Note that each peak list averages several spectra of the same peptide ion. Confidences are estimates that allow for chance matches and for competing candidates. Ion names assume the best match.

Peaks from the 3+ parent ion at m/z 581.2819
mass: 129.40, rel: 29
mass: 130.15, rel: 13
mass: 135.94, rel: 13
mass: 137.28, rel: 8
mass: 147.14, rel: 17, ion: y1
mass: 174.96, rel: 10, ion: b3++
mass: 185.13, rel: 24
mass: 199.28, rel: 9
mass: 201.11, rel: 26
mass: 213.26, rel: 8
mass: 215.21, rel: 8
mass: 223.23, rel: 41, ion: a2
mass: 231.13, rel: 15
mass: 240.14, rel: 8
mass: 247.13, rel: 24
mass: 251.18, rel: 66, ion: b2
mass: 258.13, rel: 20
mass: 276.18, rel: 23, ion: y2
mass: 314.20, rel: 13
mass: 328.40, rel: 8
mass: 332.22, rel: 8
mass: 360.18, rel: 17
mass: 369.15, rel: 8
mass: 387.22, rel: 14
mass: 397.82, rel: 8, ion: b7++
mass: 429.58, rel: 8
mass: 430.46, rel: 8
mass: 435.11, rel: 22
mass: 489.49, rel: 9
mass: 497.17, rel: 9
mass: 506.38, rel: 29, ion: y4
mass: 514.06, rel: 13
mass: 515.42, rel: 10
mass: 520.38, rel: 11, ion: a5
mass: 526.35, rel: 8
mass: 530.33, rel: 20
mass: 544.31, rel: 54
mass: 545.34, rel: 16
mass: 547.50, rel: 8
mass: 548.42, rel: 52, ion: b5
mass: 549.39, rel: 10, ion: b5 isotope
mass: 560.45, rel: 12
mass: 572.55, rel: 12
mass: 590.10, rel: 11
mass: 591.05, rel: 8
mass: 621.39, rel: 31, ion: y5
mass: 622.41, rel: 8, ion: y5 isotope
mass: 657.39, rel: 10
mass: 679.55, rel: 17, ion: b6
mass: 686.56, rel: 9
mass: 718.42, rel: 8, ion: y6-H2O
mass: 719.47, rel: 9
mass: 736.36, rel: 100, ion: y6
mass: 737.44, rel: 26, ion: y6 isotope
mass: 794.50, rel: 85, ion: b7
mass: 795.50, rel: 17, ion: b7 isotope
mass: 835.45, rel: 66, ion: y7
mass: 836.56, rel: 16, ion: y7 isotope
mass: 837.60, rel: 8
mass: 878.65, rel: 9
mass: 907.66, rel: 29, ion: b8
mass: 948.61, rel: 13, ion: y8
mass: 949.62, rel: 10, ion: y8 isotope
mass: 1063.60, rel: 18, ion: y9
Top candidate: HIPSIMDLVDDTEEK (0.99)
Intensity explained: 57% | Backbone bonds with an ion: 11 of 14

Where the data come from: Material from Zea mays was analysed. Method used for fragmentation: HCD. Fragment tolerance: 0.5 m/z.